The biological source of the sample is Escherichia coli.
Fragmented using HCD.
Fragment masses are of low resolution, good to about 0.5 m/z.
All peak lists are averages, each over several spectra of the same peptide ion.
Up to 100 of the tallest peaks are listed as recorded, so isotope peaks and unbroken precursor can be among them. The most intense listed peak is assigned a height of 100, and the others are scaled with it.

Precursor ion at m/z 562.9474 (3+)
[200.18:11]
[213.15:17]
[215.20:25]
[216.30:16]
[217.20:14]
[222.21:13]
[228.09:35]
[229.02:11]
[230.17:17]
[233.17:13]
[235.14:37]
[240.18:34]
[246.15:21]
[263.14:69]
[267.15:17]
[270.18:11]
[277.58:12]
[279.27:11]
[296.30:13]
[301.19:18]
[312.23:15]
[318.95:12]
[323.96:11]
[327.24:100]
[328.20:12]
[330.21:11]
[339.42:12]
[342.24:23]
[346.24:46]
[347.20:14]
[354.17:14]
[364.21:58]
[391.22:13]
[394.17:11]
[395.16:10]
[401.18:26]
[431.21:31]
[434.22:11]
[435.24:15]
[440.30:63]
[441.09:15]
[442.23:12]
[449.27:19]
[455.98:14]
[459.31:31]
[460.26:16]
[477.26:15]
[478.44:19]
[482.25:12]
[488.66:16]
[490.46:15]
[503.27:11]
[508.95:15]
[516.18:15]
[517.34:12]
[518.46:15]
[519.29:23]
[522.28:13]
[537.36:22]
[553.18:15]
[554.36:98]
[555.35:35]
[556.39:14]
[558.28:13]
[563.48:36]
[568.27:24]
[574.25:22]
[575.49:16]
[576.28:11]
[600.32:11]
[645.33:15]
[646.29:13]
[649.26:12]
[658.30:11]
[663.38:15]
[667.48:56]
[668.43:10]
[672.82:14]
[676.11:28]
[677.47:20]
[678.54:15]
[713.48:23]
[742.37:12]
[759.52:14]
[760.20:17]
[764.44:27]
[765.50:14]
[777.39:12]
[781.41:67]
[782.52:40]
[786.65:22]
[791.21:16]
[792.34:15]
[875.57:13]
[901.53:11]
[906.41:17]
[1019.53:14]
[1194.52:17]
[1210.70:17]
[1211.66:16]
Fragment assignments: 235.14 = a2; 263.14 = b2; 346.24 = b3-H2O; 364.21 = b3; 391.22 = y7++; 434.22 = y4; 455.98 = y8++; 459.31 = b4-H2O; 477.26 = b4; 645.33 = b6-H2O; 663.38 = b6; 667.48 = y6; 668.43 = y6 isotope; 777.39 = b7; 781.41 = y7; 782.52 = y7 isotope; 906.41 = b8; 1210.70 = y11
Candidate peptides:
- FDTIADNENL(+6)NISSK (98%)
PTMs: a heavy SILAC label on L10; Monoisotopic mass: 1685.8204 Da